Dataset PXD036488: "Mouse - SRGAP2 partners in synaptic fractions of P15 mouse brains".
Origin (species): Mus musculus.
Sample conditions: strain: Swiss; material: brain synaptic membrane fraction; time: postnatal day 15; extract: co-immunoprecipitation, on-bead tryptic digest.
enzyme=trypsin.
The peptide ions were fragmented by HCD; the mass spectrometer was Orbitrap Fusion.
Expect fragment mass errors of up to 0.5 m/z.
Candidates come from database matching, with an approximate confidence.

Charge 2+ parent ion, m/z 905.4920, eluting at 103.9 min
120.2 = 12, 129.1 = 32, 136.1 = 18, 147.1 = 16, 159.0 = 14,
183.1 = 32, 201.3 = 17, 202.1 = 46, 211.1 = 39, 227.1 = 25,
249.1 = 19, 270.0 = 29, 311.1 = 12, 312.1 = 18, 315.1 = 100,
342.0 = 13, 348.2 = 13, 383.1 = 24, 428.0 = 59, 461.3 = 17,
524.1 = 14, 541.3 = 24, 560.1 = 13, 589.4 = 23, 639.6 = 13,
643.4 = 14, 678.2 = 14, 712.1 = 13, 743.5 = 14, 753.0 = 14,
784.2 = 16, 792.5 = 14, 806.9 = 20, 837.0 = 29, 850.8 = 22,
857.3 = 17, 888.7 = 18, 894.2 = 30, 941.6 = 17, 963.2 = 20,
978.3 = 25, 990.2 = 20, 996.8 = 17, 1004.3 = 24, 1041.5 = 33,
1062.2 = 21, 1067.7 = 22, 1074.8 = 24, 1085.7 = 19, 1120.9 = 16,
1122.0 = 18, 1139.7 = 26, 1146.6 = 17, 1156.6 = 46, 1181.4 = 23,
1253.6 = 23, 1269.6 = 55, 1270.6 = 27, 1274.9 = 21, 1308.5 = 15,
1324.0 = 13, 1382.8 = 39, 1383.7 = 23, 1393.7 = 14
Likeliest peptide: SNLLILDFGTFQLNSK
Reliability: 99%
PTMs: none
Molecular formula: C83H132N20O25
Monoisotopic mass: 1808.9672 Da
Precursor mass error: +1.2 ppm
Matched intensity: 41%
Bonds covered: 11 of 15
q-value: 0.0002
Species: Mus musculus
Measured neutral mass: 1808.969 Da
Order not shown by the fragments: S1-N2, G9-F11, N14-S15
Ions assigned: y_1 147.1 | y_3 348.2 | y_4 461.3 | y_5 589.4 | y_8 894.2 | y_9 1041.5 | y_10 1156.6 | y_11 1269.6 | y_12 1382.8 | b_2 202.1 | b_3 315.1 | b_4 428.0 | b_5 541.3 | y_1-18 129.1 | b_5-17 524.1 | Imm-F 120.2 | y_11 iso1 1270.6 | y_12 iso1 1383.7